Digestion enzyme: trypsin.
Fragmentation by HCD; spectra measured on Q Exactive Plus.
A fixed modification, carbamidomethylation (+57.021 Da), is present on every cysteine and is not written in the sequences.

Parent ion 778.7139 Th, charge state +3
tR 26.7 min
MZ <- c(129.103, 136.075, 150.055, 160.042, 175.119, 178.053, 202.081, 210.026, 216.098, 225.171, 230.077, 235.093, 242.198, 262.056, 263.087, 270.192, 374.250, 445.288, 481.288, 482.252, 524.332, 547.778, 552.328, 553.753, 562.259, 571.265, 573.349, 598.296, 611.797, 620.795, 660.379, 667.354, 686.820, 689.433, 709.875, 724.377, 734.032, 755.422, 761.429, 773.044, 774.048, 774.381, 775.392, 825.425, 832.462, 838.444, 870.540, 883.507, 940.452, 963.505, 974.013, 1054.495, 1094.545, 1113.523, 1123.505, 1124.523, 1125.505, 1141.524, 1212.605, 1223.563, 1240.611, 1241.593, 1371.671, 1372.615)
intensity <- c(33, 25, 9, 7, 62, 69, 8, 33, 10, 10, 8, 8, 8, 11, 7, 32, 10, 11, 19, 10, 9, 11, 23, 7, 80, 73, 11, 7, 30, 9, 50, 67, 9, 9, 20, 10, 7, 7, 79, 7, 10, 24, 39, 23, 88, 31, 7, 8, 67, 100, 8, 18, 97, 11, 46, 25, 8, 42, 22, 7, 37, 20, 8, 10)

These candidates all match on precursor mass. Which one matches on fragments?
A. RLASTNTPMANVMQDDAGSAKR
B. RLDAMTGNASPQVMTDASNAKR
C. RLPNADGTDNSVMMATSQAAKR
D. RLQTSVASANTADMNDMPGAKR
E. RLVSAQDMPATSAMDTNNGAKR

C (RLPNADGTDNSVMMATSQAAKR).

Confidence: almost certain
Peak assignments:
y1 175.119
y3 374.250
y4 445.288
y5 573.349
y6 660.379
y7 761.429
y8 832.462
y9 963.505
y9 2+ 482.252
y10 1094.545
y10 2+ 547.778
b2 270.192
b4 481.288
b5 552.328
b6 667.354
b7 724.377
b8 825.425
b9 940.452
b10 1054.495
b11 1141.524
b11 2+ 571.265
b12 1240.611
b12 2+ 620.795
b11-H2O 1123.505
b11-H2O 2+ 562.259
b12-NH3 1223.563
b12-H2O 2+ 611.797
a2 242.198
a5 524.332
a11 1113.523
a12 1212.605
parent-NH3 3+ 773.044
internal NS 202.081
internal SQ 216.098
internal DN 230.077
internal MM-CO 235.093
internal MM 263.087